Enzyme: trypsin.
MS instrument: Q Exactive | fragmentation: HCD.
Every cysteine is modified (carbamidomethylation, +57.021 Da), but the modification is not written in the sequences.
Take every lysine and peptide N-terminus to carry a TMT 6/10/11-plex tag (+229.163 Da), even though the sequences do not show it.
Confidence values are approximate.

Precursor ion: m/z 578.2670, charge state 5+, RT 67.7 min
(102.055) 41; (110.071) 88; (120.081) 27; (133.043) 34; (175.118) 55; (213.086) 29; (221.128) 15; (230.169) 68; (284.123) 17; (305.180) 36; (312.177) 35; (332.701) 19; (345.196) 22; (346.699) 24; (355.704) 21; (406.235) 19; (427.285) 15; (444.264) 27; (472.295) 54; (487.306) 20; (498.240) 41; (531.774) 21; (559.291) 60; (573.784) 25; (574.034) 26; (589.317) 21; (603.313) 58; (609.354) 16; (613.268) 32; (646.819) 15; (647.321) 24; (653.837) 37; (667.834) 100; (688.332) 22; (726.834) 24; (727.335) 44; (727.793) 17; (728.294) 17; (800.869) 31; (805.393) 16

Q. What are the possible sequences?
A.
1) DVDECKEVPDACFNHN[Deamidated]GEHR (prob. 0.98)

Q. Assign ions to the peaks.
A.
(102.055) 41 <imm E>; (110.071) 88 <imm H>; (120.081) 27 <imm F>; (133.043) 34 <imm C(cam)>; (175.118) 55 <y1>; (213.086) 29 <int. PD>; (221.128) 15 <unassigned>; (230.169) 68 <whole tag>; (284.123) 17 <int. PDA>; (305.180) 36 <unassigned>; (312.177) 35 <y2>; (332.701) 19 <unassigned>; (345.196) 22 <b1>; (346.699) 24 <unassigned>; (355.704) 21 <unassigned>; (406.235) 19 <unassigned>; (427.285) 15 <unassigned>; (444.264) 27 <b2>; (472.295) 54 <unassigned>; (487.306) 20 <int. KE>; (498.240) 41 <y4>; (531.774) 21 <unassigned>; (559.291) 60 <b3>; (573.784) 25 <unassigned>; (574.034) 26 <unassigned>; (589.317) 21 <unassigned>; (603.313) 58 <b6 2+>; (609.354) 16 <unassigned>; (613.268) 32 <y5>; (646.819) 15 <unassigned>; (647.321) 24 <unassigned>; (653.837) 37 <unassigned>; (667.834) 100 <b7 2+>; (688.332) 22 <b4>; (726.834) 24 <unassigned>; (727.335) 44 <unassigned>; (727.793) 17 <y12 2+>; (728.294) 17 <y12 2+ 13C>; (800.869) 31 <unassigned>; (805.393) 16 <unassigned>

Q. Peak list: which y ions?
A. y1, y2, y4, y5 and y12.